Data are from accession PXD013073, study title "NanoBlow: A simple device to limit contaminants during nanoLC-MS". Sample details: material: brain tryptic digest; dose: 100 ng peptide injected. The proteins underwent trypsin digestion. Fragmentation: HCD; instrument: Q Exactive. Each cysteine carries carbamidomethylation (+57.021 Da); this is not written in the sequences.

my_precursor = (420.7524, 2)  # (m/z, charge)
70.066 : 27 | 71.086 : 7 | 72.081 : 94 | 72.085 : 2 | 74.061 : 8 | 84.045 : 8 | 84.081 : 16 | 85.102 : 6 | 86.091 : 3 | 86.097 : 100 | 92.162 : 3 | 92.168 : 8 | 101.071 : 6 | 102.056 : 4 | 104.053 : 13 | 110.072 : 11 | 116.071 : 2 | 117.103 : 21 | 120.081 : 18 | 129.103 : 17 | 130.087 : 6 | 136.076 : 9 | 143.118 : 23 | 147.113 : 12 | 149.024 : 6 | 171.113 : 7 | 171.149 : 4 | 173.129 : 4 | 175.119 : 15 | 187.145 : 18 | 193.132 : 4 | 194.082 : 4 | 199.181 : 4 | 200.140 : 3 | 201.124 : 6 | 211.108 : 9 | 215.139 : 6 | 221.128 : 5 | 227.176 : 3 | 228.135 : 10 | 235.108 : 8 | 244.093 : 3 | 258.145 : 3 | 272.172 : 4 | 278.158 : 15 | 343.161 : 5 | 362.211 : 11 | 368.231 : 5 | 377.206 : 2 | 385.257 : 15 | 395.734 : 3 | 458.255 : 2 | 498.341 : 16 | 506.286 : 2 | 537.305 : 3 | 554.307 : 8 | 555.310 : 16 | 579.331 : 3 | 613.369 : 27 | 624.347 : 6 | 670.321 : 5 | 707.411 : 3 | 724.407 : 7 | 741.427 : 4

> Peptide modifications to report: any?
No.

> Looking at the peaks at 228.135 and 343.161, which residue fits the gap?
The gap equals 115.026 and corresponds to aspartate (D), which has a residue mass of 115.027.

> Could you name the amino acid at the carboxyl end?
Residue: arginine (R).

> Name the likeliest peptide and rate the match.
VQDLPLR
Probability: 0.99
Not ruled out: nothing close

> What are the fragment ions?
70.066 Imm-P; 72.081 Imm-V; 84.045 Imm-Q-17; 86.097 Imm-L/I; 101.071 Imm-Q; 175.119 y(1); 200.140 a(2); 211.108 b(2)-17; 228.135 b(2); 244.093 internal QD; 343.161 b(3); 362.211 y(6)-18^2; 368.231 y(3)-17; 385.257 y(3); 498.341 y(4); 613.369 y(5); 724.407 y(6)-17; 741.427 y(6)

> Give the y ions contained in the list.
y1, y3, y4, y5 and y6.

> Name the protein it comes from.
Leucine-rich repeat LGI family member 3 (Lgi3, Q8K406), residues 208 to 214.